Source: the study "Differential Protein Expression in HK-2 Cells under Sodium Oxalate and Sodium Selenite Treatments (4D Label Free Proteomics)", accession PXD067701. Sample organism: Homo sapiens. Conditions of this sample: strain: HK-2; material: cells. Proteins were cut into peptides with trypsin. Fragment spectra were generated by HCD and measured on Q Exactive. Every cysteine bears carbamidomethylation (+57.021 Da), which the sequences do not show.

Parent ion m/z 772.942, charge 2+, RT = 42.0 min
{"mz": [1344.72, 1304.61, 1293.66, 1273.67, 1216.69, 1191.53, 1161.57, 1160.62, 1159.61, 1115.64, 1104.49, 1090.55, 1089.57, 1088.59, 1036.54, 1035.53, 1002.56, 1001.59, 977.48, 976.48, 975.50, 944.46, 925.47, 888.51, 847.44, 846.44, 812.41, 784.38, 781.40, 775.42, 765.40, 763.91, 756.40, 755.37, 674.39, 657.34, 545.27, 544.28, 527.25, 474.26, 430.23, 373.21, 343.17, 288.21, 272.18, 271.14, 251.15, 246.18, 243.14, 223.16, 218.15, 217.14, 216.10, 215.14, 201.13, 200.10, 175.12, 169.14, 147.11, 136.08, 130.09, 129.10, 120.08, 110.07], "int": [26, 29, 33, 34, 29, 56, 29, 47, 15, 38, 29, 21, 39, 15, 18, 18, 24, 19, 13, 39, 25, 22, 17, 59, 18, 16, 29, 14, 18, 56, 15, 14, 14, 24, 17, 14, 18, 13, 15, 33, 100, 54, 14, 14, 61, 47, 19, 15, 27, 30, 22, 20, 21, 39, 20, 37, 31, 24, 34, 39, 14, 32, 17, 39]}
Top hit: ISQTNLITTVTPEK [99%]
PTMs: none
Calculated mass: 1543.8457 Da
Explained intensity: 32%
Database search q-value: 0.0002
From protein: Band 4.1-like protein 3 (EPB41L3, Q9Y2J2)
Residues: 459-472
Measured neutral mass: 1543.869 Da
Termini: one end was not made by the enzyme
Peak labels:
- 129.10: y1-H2O
- 130.09: y1-NH3
- 147.11: y1
- 201.13: b2
- 373.21: y3
- 430.23: b4
- 474.26: y4
- 527.25: b5-NH3
- 544.28: b5
- 657.34: y6-NH3
- 674.39: y6
- 775.42: y7
- 888.51: y8
- 1001.59: y9
- 1115.64: y10
- 1216.69: y11
- 1344.72: y12